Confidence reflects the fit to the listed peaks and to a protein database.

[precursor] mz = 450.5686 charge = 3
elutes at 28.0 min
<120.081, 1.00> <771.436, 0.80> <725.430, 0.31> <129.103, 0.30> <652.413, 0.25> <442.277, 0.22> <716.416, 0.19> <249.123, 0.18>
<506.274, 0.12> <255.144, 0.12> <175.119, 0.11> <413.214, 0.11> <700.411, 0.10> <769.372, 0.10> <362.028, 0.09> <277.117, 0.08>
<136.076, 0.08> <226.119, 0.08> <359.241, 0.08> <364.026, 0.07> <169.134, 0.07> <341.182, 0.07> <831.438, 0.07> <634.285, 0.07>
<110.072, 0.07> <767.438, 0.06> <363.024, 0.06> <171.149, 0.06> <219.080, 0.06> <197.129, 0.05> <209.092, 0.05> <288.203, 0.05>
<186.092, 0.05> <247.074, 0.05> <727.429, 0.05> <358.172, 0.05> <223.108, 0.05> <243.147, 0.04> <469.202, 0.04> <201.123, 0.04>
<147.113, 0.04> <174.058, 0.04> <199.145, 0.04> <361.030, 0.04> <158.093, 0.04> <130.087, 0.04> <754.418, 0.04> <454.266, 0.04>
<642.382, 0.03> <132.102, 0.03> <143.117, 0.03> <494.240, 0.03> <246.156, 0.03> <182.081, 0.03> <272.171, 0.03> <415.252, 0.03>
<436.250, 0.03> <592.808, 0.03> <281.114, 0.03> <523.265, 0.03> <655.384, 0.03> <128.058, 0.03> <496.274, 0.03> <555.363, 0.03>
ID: FENKDPLM(ox)LAR (very high)
Precursor mass error: +2.3 ppm; Matched intensity: 43%; Bonds covered: 7 of 10; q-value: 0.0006; Measured neutral mass: 1348.684 Da; Stretches of unproven order: F1-E2, N3-K4, P6-L7
Annotated peaks: 120.081 -> imm(F); 652.413 -> y6-CH4SO; 442.277 -> y4-CH4SO; 716.416 -> y6; 249.123 -> a2; 506.274 -> y4; 175.119 -> y1; 277.117 -> b2; 359.241 -> y3; 341.182 -> int. KDP; 831.438 -> y7; 634.285 -> b5; 767.438 -> y7-CH4SO; 358.172 -> int. NKD; 158.093 -> y1-NH3; 454.266 -> int. KDPL; 246.156 -> y2; 592.808 -> y10-H2O++; 555.363 -> y5-CH4SO

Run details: Digestion protease: trypsin. Run on Q Exactive, fragmented with HCD.